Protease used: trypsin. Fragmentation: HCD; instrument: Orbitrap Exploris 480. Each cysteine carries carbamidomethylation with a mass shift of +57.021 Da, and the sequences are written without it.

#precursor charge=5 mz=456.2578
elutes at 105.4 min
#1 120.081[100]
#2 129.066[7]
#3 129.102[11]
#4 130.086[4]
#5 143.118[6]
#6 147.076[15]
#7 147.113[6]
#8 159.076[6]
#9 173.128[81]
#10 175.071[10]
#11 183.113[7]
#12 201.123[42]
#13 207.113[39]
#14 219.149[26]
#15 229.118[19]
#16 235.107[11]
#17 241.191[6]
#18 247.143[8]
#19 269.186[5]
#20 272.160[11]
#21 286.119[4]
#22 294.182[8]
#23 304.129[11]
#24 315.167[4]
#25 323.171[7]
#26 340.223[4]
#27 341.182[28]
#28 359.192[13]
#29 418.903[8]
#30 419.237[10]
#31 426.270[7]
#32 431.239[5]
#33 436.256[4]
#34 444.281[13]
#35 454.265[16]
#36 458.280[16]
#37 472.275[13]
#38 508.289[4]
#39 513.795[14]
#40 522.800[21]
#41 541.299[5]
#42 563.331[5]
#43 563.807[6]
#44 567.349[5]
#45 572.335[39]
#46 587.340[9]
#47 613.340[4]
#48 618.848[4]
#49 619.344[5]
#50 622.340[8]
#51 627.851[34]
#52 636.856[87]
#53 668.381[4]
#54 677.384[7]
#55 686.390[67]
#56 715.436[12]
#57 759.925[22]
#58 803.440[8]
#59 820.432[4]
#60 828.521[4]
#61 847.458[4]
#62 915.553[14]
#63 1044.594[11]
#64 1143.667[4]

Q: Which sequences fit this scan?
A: SLTGLLSSFVEVESIKRHFK, very strong

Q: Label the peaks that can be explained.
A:
147.113,y1+
294.182,y2+
431.239,y3+
587.340,y4+
715.436,y5+
828.521,y6+
915.553,y7+
458.280,y7++
1044.594,y8+
522.800,y8++
1143.667,y9+
572.335,y9++
636.856,y10++
686.390,y11++
759.925,y12++
803.440,y13++
201.123,b2+
359.192,b4+
472.275,b5+
129.102,y1-H2O+
130.086,y1-NH3+
513.795,y8-H2O++
563.331,y9-H2O++
627.851,y10-H2O++
677.384,y11-H2O++
183.113,b2-H2O+
341.182,b4-H2O+
454.265,b5-H2O+
567.349,b6-H2O+
173.128,a2+
444.281,a5+
147.076,internal SS-CO
159.076,internal TG
175.071,internal SS
207.113,internal SF-CO
219.149,internal FV-CO
229.118,internal VE
235.107,internal SF
247.143,internal FV
272.160,internal LTG
120.081,imm(F)

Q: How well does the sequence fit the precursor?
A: -0.1 ppm, based on a calculated m/z of 456.2578.

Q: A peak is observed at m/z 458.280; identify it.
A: Peak at m/z 458.280, assigned y7++: the last 7 residues (SIKRHFK), charge 2+.